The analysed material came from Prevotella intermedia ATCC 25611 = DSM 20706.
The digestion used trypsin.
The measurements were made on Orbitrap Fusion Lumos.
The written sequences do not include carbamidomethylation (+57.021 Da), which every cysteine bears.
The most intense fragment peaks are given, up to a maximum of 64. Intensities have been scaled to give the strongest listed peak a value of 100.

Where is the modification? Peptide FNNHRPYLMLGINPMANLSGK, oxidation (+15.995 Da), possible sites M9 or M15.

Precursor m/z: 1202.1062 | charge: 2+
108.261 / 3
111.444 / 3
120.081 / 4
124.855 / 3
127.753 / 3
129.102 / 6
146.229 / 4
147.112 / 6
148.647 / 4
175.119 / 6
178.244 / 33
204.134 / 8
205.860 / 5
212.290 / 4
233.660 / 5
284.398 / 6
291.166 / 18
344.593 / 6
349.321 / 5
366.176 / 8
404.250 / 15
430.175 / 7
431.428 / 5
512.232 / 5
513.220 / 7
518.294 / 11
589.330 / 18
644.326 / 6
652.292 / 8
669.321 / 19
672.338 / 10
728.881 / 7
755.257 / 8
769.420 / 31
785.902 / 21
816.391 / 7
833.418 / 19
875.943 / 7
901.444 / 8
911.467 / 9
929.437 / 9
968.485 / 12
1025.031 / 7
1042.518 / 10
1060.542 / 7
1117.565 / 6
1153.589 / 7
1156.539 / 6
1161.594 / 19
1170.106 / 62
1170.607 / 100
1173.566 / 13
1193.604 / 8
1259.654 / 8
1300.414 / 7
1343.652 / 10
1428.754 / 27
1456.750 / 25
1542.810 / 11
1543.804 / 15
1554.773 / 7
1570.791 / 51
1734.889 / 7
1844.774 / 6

The peptide is FNNHRPYLMLGINPM[Oxidation]ANLSGK; the site is M15. The ion evidence from b13^2 at 785.902, b9 at 1173.566 and b13 at 1570.791 matches a modified M15 and not a modification on M9.

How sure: high
Peak assignments:
y1: 147.112
y2: 204.134
y3: 291.166
y4: 404.250
y5: 518.294
y6: 589.330
y8: 833.418
y10: 1060.542
y11: 1117.565
y16: 1734.889
b4: 513.220
b5: 669.321
b7: 929.437
b8: 1042.518
b9: 1173.566
b11^2: 672.338
b12: 1456.750
b12^2: 728.881
b13: 1570.791
b13^2: 785.902
y1-H2O: 129.102
y8-CH4SO: 769.420
y8-NH3: 816.391
b5-NH3: 652.292
b9-NH3: 1156.539
a7: 901.444
a12: 1428.754
parent-CH4SO^2: 1170.106
internal-NPM[Oxidation]A: 430.175
imm F: 120.081
parent-CH4SO^2 iso1: 1170.607